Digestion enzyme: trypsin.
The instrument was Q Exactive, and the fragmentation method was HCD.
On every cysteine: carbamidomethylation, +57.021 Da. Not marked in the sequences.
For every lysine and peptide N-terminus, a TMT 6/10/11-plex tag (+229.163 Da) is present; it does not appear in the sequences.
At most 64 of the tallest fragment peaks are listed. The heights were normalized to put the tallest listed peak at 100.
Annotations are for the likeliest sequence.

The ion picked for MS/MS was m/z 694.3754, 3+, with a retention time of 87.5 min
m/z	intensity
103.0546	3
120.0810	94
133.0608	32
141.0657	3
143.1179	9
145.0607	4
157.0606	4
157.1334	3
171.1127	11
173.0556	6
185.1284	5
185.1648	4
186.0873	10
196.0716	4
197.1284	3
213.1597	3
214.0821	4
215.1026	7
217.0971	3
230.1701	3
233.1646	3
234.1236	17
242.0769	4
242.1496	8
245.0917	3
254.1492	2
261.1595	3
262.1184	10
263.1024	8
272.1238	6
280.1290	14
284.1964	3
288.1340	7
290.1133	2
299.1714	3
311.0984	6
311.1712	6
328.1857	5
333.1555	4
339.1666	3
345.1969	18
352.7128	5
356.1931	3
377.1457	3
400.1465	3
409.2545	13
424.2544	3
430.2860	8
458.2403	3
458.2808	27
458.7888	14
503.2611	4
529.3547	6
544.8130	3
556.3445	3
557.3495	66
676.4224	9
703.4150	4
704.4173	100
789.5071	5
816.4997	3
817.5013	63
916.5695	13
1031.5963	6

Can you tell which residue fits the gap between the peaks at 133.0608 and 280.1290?
A residue mass of 147.0684, that of phenylalanine (F), matches the observed gap of 147.0682.

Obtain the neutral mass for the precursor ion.
The expression (m/z − 1.00728) × 3 evaluates to 2080.104 Da.

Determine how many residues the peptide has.
Residue count: 18.

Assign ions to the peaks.
120.0810 -> imm. F | 133.0608 -> y1 | 143.1179 -> int. LG-CO | 145.0607 -> int. GS | 157.1334 -> int. AL-CO | 171.1127 -> int. LG | 173.0556 -> int. DG | 185.1284 -> int. AL | 185.1648 -> int. IV-CO | 186.0873 -> int. AN | 213.1597 -> int. IV | 215.1026 -> int. VD | 230.1701 -> intact tag | 233.1646 -> int. FL-CO | 242.1496 -> int. ALG | 261.1595 -> int. FL | 262.1184 -> y2-H2O | 263.1024 -> y2-NH3 | 272.1238 -> int. VDG | 280.1290 -> y2 | 284.1964 -> int. LGL | 299.1714 -> int. LAN | 328.1857 -> int. LVD | 333.1555 -> int. ANF | 345.1969 -> b1 | 356.1931 -> int. GLAN | 377.1457 -> y3-NH3 | 430.2860 -> a2 | 458.2808 -> b2 | 529.3547 -> a3 | 557.3495 -> b3 | 676.4224 -> a4 | 704.4173 -> b4 | 789.5071 -> a5 | 817.5013 -> b5 | 916.5695 -> b6 | 1031.5963 -> b7

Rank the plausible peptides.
{"DIVFLVDGSSALGLANFN": "almost certain, 99%"}

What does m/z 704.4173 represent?
m/z 704.4173 = b4; the first 4 residues (DIVF), charge 1+.

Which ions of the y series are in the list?
y1 and y2.